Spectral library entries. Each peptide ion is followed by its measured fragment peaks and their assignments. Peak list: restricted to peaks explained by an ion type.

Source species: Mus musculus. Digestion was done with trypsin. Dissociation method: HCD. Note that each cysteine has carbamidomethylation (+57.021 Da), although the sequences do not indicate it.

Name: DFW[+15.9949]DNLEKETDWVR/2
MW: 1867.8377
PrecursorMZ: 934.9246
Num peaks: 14
120.080 41 immonium F
175.118 53 y_1
230.076 10 DN internal
235.107 100 a_2
263.102 38 b_2
274.187 27 y_2
460.266 30 y_3
676.342 12 y_5
794.870 30 y_12-H2O++
805.382 25 y_6
926.415 26 precursor-NH3++
1062.518 28 y_8
1289.645 13 y_10
1404.671 13 y_11
Assignment confidence: highly likely